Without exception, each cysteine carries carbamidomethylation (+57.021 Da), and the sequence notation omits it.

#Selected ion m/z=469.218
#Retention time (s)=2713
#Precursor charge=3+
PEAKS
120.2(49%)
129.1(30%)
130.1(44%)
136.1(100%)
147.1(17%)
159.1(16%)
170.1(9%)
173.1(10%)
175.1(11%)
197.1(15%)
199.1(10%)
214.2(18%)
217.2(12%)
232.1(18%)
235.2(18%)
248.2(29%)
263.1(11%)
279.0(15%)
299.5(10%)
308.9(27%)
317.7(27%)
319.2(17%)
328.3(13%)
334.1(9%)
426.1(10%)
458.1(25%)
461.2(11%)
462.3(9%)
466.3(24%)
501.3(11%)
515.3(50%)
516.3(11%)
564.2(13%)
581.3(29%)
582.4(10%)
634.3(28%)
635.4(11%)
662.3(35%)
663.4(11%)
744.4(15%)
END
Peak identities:
imm. F	120.2
y1-NH3	130.1
imm. Y	136.1
y1	147.1
b2-NH3	197.1
b2	214.2
y2	248.2
y3	319.2
b4	458.1
y4	466.3
b5	515.3
b5 isotope	516.3
y5	581.3
y5 isotope	582.4
b6	662.3
b6 isotope	663.4
y6	744.4
Rank 1: GREDGFYDFATK
ID confidence: secure, 99%
Alternatives: none close
Mods: none | Molecular formula: C63H88N16O21 | Monoisotopic mass: 1404.6310 Da | Matched intensity: 59% | Organism: Mycolicibacterium smegmatis | Measured neutral mass: 1404.632 Da | Residues the ladder does not order: G1-R2, E3-D4

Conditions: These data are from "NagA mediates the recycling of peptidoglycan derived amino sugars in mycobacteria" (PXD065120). Taxonomy: Mycolicibacterium smegmatis. The peptides result from digestion with trypsin. Instrument for these spectra: Orbitrap Fusion. The fragment scans are low resolution (about ±0.5 m/z).